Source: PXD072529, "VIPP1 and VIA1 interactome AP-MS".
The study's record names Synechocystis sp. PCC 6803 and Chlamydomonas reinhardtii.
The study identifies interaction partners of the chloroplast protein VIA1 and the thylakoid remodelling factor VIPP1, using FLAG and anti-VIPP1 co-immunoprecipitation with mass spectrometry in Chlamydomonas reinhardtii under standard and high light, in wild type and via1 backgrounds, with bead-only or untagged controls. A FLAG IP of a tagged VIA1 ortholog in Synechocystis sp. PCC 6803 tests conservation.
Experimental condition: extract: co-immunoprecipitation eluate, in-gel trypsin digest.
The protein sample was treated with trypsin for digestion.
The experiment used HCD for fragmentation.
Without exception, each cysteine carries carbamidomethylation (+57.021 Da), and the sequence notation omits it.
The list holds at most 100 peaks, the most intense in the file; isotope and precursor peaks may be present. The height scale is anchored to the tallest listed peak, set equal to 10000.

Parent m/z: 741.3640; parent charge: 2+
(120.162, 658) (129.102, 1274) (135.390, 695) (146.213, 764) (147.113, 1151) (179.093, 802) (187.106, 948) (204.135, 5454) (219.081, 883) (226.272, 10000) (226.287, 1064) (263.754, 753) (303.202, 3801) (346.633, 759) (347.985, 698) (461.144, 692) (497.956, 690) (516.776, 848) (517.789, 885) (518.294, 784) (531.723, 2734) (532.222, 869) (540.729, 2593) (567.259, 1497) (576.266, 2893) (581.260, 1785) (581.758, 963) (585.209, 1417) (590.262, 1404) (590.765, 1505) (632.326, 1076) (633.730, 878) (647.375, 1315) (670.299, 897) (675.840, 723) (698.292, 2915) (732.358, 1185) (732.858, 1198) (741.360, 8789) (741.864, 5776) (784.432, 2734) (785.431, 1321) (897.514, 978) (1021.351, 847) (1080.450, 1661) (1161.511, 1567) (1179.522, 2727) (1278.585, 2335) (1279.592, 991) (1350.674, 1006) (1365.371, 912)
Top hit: MSGGDHLHSGTVVGK
Confidence: 99%
Other possibilities: -
Modified residues: none | Chemical formula: C61H100N20O21S | Monoisotopic mass: 1480.7093 Da | Error: +2.8 ppm | Intensity explained: 73% | Cleavages seen: 10 of 14 | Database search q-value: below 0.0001 | From protein: Ribulose bisphosphate carboxylase large chain (rbcL, P00877) | Protein positions: 320-334 | Neutral mass: 1480.713 Da | Stretches of unproven order: G3-D5, S9-T11
What each peak is: 129.102 y1-H2O; 147.113 y1; 187.106 y2-NH3; 204.135 y2; 219.081 b2; 303.202 y3; 517.789 y10^2; 518.294 y10^2 isotope; 531.723 b11-H2O^2; 532.222 b11-H2O^2 isotope; 540.729 b11^2; 581.260 b12-H2O^2; 581.758 b12-H2O^2 isotope; 585.209 b6; 590.262 b12^2; 590.765 b12^2 isotope; 632.326 y13^2; 647.375 y7; 670.299 a7; 675.840 y14^2; 698.292 b7; 732.358 precursor-H2O^2; 732.858 precursor-H2O^2 isotope; 741.360 precursor^2; 741.864 precursor^2 isotope; 784.432 y8; 785.431 y8 isotope; 897.514 y9; 1080.450 b11; 1161.511 b12-H2O; 1179.522 b12; 1278.585 b13; 1279.592 b13 isotope; 1350.674 y14